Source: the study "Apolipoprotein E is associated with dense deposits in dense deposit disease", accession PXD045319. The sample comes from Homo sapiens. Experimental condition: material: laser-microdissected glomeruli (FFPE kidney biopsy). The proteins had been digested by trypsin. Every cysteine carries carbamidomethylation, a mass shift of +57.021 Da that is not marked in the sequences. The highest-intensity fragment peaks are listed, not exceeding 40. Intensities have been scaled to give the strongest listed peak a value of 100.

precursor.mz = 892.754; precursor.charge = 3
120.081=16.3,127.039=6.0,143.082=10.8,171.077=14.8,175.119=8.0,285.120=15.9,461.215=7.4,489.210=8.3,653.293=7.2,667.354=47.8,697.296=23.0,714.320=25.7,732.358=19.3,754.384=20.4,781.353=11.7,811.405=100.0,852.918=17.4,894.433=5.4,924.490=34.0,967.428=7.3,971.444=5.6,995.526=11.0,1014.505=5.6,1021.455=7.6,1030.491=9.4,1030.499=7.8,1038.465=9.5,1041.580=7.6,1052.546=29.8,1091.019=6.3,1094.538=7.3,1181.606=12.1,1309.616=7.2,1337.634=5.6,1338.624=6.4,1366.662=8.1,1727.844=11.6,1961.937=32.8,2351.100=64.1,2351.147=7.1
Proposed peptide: SQ[+0.9840]HGESGSAIHGRQGTIHGQTGDTTR
Estimated probability: 20%
Runners-up: SQHGESGSAIHGRQ[+0.9840]GTIHGQTGDTTR (prob. 5%)
Same sequence; the site is what is uncertain.
Measured neutral mass: 2675.240 Da
Assigned peaks under the best match: 175.119: y1; 653.293: b13(2+); 852.918: b17(2+); 1338.624: precursor(2+)